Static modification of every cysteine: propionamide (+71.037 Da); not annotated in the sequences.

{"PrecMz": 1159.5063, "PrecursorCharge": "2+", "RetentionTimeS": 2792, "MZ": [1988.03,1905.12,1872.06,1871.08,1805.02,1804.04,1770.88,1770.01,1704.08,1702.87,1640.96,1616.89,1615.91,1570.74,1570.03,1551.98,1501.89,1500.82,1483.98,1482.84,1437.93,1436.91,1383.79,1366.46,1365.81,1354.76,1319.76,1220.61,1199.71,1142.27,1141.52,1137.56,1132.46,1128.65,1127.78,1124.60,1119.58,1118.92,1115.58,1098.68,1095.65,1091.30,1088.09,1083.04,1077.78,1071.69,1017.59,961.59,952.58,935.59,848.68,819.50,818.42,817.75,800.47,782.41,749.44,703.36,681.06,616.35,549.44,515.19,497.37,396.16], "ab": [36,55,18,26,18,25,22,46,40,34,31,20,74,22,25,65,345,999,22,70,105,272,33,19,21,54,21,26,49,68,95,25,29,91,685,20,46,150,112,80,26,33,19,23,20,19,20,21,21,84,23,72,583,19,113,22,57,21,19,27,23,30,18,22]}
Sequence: HEFTTSDPGM(ox)TYSVAETSVDK
Confidence: 0.98
Competing matches: none found
PTMs: oxidation on M10; Molecular formula: C98H148N24O39S; Matched intensity: 58%; Bonds covered: 13 of 20; Protein: Cytosol non-specific dipeptidase (pepD, Q189Q4); Location: 288-308; Species: Clostridioides difficile; Measured neutral mass: 2316.998 Da; Residues whose order the peaks leave open: E2-T4, P8-M10, S18-K21
Peak identities: 1500.82 (y14) | 818.42 (b7) | 1501.89 (y14 isotope) | 800.47 (b7-H2O) | 935.59 (y9) | 1098.68 (y10) | 1615.91 (y15) | 819.50 (b7 isotope) | 1482.84 (y14-H2O) | 749.44 (y7) | 1199.71 (y11) | 1770.01 (b16) | 1119.58 (b10) | 1702.87 (y16) | 1091.30 (y20^2) | 1383.79 (b12) | 1640.96 (b15) | 616.35 (b5) | 1871.08 (b17) | 1220.61 (b11) | 1804.04 (y17) | 549.44 (y5) | 848.68 (y8) | 396.16 (b3-H2O) | 1770.88 (b16 isotope) | 1483.98 (y14-H2O isotope) | 703.36 (b6) | 1365.81 (b12-H2O) | 1616.89 (y15 isotope) | 497.37 (b4-H2O) | 1872.06 (b17 isotope) | 1805.02 (y17 isotope)

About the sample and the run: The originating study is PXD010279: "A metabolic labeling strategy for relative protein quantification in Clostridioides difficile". Sample species: Clostridioides difficile 630. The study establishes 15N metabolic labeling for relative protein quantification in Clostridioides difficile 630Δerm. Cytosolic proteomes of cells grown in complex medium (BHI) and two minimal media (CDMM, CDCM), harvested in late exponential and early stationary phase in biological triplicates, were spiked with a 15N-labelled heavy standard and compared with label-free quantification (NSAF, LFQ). Proteins were digested with trypsin. Instrument: LTQ Orbitrap Velos; fragmentation: CID. Fragment m/z values are accurate only to about 0.5.